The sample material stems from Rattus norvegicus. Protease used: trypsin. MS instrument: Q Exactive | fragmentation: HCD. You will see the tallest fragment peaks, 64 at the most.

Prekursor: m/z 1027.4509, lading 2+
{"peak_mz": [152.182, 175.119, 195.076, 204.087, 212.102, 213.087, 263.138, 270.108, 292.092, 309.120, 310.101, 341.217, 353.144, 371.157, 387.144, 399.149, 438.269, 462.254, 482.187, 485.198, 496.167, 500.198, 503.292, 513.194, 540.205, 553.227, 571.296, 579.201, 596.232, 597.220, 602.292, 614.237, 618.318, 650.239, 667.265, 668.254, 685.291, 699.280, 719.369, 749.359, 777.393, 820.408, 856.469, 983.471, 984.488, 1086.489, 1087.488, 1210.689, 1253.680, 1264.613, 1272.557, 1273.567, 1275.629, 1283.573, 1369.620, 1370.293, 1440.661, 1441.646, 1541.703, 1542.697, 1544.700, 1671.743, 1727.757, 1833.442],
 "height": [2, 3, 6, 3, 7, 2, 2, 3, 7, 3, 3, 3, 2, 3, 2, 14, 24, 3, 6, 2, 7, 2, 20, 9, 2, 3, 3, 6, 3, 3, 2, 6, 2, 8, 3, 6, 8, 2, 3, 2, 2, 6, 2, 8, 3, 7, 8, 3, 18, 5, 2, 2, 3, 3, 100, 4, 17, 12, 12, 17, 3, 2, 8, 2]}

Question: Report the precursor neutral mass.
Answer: 2052.887 Da, i.e. (m/z − 1.00728) × 2.

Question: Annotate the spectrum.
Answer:
175.12 y1+
503.29 y4+
618.32 y5+
719.37 y6+
820.41 y7+
983.47 y8+
1086.49 y9+
1272.56 y10+
1369.62 y11+
1440.66 y12+
1541.70 y13+
1727.76 y15+
212.10 b2+
513.19 b5+
614.24 b6+
685.29 b7+
195.08 b2-NH3+
309.12 b3-H2O+
310.10 b3-NH3+
496.17 b5-NH3+
596.23 b6-H2O+
597.22 b6-NH3+
667.27 b7-H2O+
668.25 b7-NH3+
485.20 a5+
213.09 int(PD)
270.11 int(PDG)
399.15 int(PDGE)
500.20 int(PDGET)
1087.49 y9+ M+1
1273.57 y10+ M+1
1542.70 y13+ M+1

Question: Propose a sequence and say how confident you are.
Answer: NPDGETAPWCYTTDSQLR
Reliability: very strong

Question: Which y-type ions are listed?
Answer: y1, y4, y5, y6, y7, y8, y9, y10, y11, y12, y13 and y15.

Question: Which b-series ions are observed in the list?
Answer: b2, b5, b6 and b7.

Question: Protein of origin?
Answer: Plasminogen (Plg, Q01177), residues 326 to 343.

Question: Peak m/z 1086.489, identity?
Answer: The identity of the m/z 1086.489 peak is y9+: the last 9 residues (CYTTDSQLR), charge 1+.